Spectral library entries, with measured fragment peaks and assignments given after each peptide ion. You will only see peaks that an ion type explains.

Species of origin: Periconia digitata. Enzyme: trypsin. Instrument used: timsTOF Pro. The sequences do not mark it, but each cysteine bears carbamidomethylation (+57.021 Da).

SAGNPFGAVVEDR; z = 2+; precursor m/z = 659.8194
290.139(15)(y(2)) 330.136(57)(b(4)) 410.160(21)(b(5)-NH3) 419.187(25)(y(3)) 500.242(15)(y(4)-H2O) 518.252(64)(y(4)) 557.234(19)(b(6)-NH3) 574.255(17)(b(6))
614.246(45)(b(7)-NH3) 617.321(126)(y(5)) 650.816(33)(precursor-H2O²⁺) 685.287(13)(b(8)-NH3) 688.358(129)(y(6)) 702.309(16)(b(8)) 745.378(320)(y(7)) 784.352(20)(b(9)-NH3)
801.392(26)(b(9)) 892.444(170)(y(8)) 971.479(24)(y(9)-H2O) 989.499(999)(y(9)) 1103.534(89)(y(10)) 1160.564(67)(y(11)) 1318.627(394)(precursor)
Assignment confidence: 99%

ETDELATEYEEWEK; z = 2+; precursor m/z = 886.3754
346.122(16)(b(3)) 457.152(63)(b(4)-H2O) 462.236(27)(y(3)) 475.163(101)(b(4)) 560.250(55)(a(5)) 570.236(105)(b(5)-H2O) 588.246(168)(b(5)) 591.271(80)(y(4))
631.292(24)(a(6)) 641.275(72)(b(6)-H2O) 659.284(88)(b(6)) 720.316(84)(y(5)) 742.319(60)(b(7)-H2O) 760.337(43)(b(7)) 871.362(44)(b(8)-H2O) 883.381(261)(y(6))
889.372(57)(b(8)) 1012.419(107)(y(7)) 1034.446(16)(b(9)-H2O) 1052.428(28)(b(9)) 1113.469(316)(y(8)) 1166.496(24)(y(9)-H2O) 1181.493(15)(b(10)) 1184.508(327)(y(9))
1292.507(17)(b(11)-H2O) 1297.589(53)(y(10)) 1541.667(13)(y(12)) 1625.660(21)(b(13)) 1771.745(999)(precursor)
Assignment confidence: 99%

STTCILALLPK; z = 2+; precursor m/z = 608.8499
244.168(345)(y(2)) 357.246(385)(y(3)) 375.168(129)(int. TCI) 470.326(136)(y(4)) 541.364(310)(y(5)) 599.837(394)(precursor-H2O²⁺) 654.449(999)(y(6)) 676.320(112)(b(6))
767.537(280)(y(7)) 927.567(615)(y(8)) 973.537(306)(b(9)) 1028.606(751)(y(9))
Assignment confidence: 99%

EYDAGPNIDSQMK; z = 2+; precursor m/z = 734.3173
216.095(19)(int. SQ) 265.115(52)(a(2)) 275.097(42)(b(2)-H2O) 390.125(294)(b(3)-H2O) 408.134(149)(b(3)) 461.166(76)(b(4)-H2O) 479.171(84)(b(4)) 486.228(45)(y(9)-H2O²⁺)
493.239(90)(y(4)) 495.233(47)(y(9)²⁺) 518.184(96)(b(5)-H2O) 530.747(26)(y(10)²⁺) 536.197(109)(b(5)) 591.251(29)(y(5)-NH3) 608.269(315)(y(5)) 721.351(165)(y(6))
725.316(96)(precursor-H2O²⁺) 729.273(40)(b(7)-H2O) 818.370(35)(y(7)-NH3) 835.388(31)(y(7)) 842.361(60)(b(8)-H2O) 860.374(59)(b(8)) 915.420(39)(y(8)-NH3) 932.448(999)(y(8))
972.452(134)(y(9)-NH3) 989.463(858)(y(9)) 1045.397(28)(b(10)-NH3) 1060.507(338)(y(10)) 1175.528(390)(y(11)) 1467.628(561)(precursor)
Assignment confidence: 99%

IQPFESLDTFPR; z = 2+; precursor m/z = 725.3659
242.153(23)(b(2)) 419.232(17)(y(3)) 461.198(12)(int. PFES) 520.279(19)(y(4)) 635.306(23)(y(5)) 659.817(23)(y(11)-H2O²⁺) 748.397(14)(y(6)) 817.413(15)(y(7)-H2O)
835.424(115)(y(7)) 964.468(125)(y(8)) 1191.589(13)(y(10)-NH3) 1208.595(999)(y(10)) 1449.728(93)(precursor)
Assignment confidence: 99%